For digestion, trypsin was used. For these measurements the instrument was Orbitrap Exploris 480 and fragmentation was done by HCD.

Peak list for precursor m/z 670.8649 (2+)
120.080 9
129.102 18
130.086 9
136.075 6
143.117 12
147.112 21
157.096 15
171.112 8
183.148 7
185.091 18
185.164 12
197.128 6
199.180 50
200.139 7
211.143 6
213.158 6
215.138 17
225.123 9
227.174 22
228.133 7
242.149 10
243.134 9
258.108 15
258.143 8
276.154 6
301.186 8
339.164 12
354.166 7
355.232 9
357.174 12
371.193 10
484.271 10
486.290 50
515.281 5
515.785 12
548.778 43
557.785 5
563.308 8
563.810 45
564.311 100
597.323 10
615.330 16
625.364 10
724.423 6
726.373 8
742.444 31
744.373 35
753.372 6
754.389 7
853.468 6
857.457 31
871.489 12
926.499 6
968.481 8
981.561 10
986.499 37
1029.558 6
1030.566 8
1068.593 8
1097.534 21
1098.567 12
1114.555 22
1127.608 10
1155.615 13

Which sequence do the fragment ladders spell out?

The precursor ion at m/z 670.8649 carries charge 2+, so its neutral mass is 1339.715 Da.

Start at 19.018 (water plus a proton) and follow the y series from the C-terminus:
y1 147.112: +128.094 = K
y2 276.154: +129.042 = E
y4 486.290: +210.136 = a gap that could be L/I + P
y5 615.330: +129.040 = E
y6 744.373: +129.043 = E
y7 857.457: +113.084 = L/I
y8 986.499: +129.042 = E
y9 1114.555: +128.056 = Q
End of the y ladder to MH+: 226.17 = a mass that would fit L/I + L/I

b series (read from the N-terminus; start 1.007, a proton):
b2 227.174: +226.167 = a mass that would fit L/I + L/I
b3 355.232: +128.058 = Q
b4 484.271: +129.039 = E

Together the steps give [226.167]QELEE[210.136]EK, with each open stretch written as its mass. I and L are not distinguished.

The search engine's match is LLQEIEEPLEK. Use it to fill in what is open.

226.167 Da is LL, whose residues add up to 226.168.
210.136 Da is PL, whose residues add up to 210.137.
Calculated mass 1339.723 Da; observed 1339.715 Da.

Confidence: high, 90%
Fragment assignments: 147.112: y1 | 276.154: y2 | 486.290: y4 | 615.330: y5 | 744.373: y6 | 857.457: y7 | 986.499: y8 | 1114.555: y9 | 557.785: y9^2+ | 227.174: b2 | 355.232: b3 | 484.271: b4 | 129.102: y1-H2O | 130.086: y1-NH3 | 258.143: y2-H2O | 597.323: y5-H2O | 968.481: y8-H2O | 1097.534: y9-NH3 | 548.778: y9-H2O^2+ | 199.180: a2 | 183.148: int(PL-CO) | 211.143: int(PL) | 215.138: int(EI-CO) | 225.123: int(EI-H2O) | 242.149: int(LQ) | 243.134: int(EI) | 258.108: int(QE) | 371.193: int(LQE)